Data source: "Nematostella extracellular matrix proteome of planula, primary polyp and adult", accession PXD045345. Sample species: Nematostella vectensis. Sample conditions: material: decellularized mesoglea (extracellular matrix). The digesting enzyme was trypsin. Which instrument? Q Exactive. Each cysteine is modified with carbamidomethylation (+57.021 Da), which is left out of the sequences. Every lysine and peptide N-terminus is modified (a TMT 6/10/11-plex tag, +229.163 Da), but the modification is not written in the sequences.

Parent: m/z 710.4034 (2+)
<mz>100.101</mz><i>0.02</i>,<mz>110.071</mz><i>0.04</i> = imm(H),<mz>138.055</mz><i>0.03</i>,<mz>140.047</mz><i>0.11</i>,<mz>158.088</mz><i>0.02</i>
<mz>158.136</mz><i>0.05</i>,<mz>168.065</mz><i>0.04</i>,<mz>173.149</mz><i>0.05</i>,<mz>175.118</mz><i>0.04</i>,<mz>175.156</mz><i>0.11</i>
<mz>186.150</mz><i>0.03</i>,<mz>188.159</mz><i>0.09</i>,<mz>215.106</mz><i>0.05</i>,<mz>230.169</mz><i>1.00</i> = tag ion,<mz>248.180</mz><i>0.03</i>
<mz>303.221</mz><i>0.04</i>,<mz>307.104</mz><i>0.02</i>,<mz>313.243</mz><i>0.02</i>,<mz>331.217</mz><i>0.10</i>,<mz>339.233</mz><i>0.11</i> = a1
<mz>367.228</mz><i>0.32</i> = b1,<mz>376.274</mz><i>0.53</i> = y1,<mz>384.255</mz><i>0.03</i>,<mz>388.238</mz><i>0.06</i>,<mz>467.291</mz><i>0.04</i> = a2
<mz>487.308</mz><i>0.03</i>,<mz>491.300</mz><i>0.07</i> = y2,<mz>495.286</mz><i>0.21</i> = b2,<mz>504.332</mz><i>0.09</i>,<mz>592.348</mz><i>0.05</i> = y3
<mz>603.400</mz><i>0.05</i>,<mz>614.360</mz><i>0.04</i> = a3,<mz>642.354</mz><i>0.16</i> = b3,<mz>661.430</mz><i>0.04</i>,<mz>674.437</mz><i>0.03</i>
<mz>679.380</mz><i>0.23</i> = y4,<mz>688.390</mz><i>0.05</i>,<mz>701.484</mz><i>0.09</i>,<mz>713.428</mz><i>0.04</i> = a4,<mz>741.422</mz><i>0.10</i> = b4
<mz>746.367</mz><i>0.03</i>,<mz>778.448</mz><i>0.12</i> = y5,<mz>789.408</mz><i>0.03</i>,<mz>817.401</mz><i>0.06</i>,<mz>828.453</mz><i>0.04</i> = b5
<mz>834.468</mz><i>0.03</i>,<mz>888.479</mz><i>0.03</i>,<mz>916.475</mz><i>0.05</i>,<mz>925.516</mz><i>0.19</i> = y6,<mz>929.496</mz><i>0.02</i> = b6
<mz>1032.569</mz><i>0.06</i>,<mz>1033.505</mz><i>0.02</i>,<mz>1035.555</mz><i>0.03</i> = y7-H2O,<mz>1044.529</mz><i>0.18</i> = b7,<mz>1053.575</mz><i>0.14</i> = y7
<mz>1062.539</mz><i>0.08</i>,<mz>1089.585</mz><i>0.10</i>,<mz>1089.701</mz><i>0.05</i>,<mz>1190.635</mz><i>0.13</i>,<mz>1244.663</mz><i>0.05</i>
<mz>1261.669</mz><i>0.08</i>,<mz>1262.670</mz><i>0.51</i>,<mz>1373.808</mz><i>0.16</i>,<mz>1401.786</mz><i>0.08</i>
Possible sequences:
  HQFVSTDK (firm)
Formula: C58[13C]8H104N14[15N]2O18
Monoisotopic mass: 1418.7924 Da
Error: -0.1 ppm
Cleavages seen: 7 of 7
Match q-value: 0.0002
From protein: Tight junction protein ZO-1 (NEMVEDRAFT_v1g242549, A7S398)
Protein positions: 225-232
Protein's organism: Nematostella vectensis
Measured neutral mass: 1418.792 Da
Residues whose order the peaks leave open: none